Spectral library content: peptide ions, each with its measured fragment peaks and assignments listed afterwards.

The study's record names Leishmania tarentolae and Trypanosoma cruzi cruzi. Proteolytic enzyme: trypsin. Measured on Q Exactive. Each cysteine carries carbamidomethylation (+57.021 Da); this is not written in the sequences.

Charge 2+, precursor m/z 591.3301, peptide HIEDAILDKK
84.081, 46 [immonium K-NH3]
86.097, 29 [immonium L/I]
88.040, 7 [immonium D]
97.681, 7
101.071, 8
101.108, 8 [immonium K]
110.072, 100 [immonium H]
129.102, 87 [y1-H2O]
130.087, 20 [y1-NH3]
138.066, 11
147.113, 34 [y1]
158.092, 9
178.134, 6
210.025, 8
223.155, 85 [a2]
226.021, 6
226.119, 11
244.130, 13 [DK internal]
251.150, 64 [b2]
257.197, 4 [y2-H2O]
262.150, 18
275.208, 47 [y2]
316.113, 7 [EDA internal]
362.182, 6 [b3-H2O]
372.223, 5 [y3-H2O]
390.234, 7 [y3]
429.196, 6 [IEDA internal]
495.220, 10 [b4]
503.318, 5 [y4]
542.283, 4
566.256, 18 [b5]
573.325, 12
651.351, 7 [a6]
679.343, 21 [b6]
687.435, 8 [y6]
792.424, 10 [b7]
907.453, 23 [b8]
913.496, 6 [y8-H2O]
931.509, 33 [y8]
1044.596, 17 [y9]
Confidence in the match: confident

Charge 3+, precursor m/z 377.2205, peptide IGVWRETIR
86.097, 57 [immonium L/I]
101.813, 2
129.102, 9
134.993, 2
136.075, 3
158.092, 3 [y1-NH3]
159.091, 5 [immonium W]
165.004, 3
166.048, 2
171.112, 3 [b2]
175.119, 8 [y1]
195.610, 2
197.011, 3
210.025, 8
215.659, 2
237.525, 6
272.488, 2
273.136, 3
282.394, 2
301.133, 8
319.141, 10
337.697, 2 [y5^2]
389.249, 2 [y3]
392.707, 3
413.716, 3
422.229, 5 [y6-NH3^2]
430.742, 5 [y6^2]
480.275, 9 [y7^2]
486.771, 3
499.777, 3 [y8-H2O^2]
508.785, 100 [y8^2]
518.290, 3 [y4]
570.352, 2
652.122, 2
695.214, 3
814.451, 3 [a7]
842.453, 2 [b7]
843.452, 5 [y6-NH3]
1141.932, 2
Confidence in the match: confident